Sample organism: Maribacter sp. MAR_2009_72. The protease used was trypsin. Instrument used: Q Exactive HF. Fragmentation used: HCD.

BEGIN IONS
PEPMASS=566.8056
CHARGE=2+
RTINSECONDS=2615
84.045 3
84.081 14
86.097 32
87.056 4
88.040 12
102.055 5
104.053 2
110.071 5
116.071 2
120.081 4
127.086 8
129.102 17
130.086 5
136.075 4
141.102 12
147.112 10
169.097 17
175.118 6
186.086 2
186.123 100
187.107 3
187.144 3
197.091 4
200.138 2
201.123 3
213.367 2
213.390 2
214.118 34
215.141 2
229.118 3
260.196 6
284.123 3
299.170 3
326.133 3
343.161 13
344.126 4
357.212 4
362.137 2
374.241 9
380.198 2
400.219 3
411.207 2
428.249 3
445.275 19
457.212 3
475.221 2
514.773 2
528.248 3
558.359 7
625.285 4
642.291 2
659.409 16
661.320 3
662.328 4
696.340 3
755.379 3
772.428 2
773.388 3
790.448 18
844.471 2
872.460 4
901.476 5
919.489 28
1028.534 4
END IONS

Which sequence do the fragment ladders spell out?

The precursor ion (m/z 566.8056, charge 2+) has a neutral mass of 1131.597 Da.

Take water plus a proton (19.018) as the start and read the y series from the C-terminus:
y1 147.112: +128.094 = K
y2 260.196: +113.084 = L/I
y3 374.241: +114.045 = N
y4 445.275: +71.034 = A
y5 558.359: +113.084 = L/I
y6 659.409: +101.050 = T
y7 790.448: +131.039 = M
y8 919.489: +129.041 = E
Last y -> MH+ (whole peptide): 213.11 = a gap (could be G + R, or N + V, in either order)

b-ion series, N-terminus onward, starting at 1.007 (a proton):
b2 214.118: +213.111 = a gap (could be G + R, or N + V, in either order)
b3 343.161: +129.043 = E

Reading, N- to C-terminus: [213.111 Da]EMTLANLK (unresolved stretches are given as masses). I and L are not distinguished.

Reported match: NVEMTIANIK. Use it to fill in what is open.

NV weighs 213.111, for the gap of 213.111.
The peptide's calculated mass is 1131.596 Da.

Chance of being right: 0.99
Interpreted peaks:
84.045: immonium E-H2O
84.081: immonium K-NH3
86.097: immonium L/I
87.056: a1
102.055: immonium E
104.053: immonium M
129.102: y1-H2O
130.086: y1-NH3
147.112: y1
186.086: internal-AN
186.123: a2
187.144: internal-TI-CO
197.091: b2-NH3
201.123: internal-VE-CO
214.118: b2
215.141: internal-TI
229.118: internal-VE
260.196: y2
299.170: internal-IAN
326.133: b3-NH3
343.161: b3
344.126: internal-EMT-H2O
357.212: y3-NH3
362.137: internal-EMT
374.241: y3
400.219: internal-TIAN
428.249: y4-NH3
445.275: y4
475.221: internal-EMTI
558.359: y5
659.409: y6
790.448: y7
901.476: y8-H2O
919.489: y8